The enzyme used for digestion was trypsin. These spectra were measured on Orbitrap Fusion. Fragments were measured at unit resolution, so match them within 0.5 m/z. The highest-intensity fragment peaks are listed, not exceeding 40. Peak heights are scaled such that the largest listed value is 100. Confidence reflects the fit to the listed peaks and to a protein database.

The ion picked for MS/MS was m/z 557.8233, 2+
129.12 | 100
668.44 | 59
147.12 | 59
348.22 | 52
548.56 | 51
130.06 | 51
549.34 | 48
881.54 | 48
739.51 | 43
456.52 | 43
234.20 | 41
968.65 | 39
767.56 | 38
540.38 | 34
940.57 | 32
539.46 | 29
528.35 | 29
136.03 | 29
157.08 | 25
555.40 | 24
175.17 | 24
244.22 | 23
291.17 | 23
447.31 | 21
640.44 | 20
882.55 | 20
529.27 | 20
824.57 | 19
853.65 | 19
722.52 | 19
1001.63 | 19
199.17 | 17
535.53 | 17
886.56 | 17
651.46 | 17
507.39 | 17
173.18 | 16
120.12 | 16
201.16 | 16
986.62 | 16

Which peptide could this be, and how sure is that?
1) RPMVAIVGGSK 0.99

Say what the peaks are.
a1 = 129.12 | b6 = 668.44 | y1 = 147.12 | y4 = 348.22 | precursor-H2O++ = 548.56 | b9 = 881.54 | y2 = 234.20 | b10 = 968.65 | b7 = 767.56 | b5 = 555.40 | y3 = 291.17 | y5 = 447.31 | a6 = 640.44 | b9 M+1 = 882.55 | b8 = 824.57 | b6-NH3 = 651.46

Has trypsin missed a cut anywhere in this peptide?
There are none.

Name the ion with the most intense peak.
The peak at m/z 129.12 is assigned to a1, which represents the first residue (R), charge 1+, minus CO.

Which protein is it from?
Phosphoglycerate kinase (pgk, P57525), residues 184 to 194.

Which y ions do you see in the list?
y1, y2, y3, y4 and y5.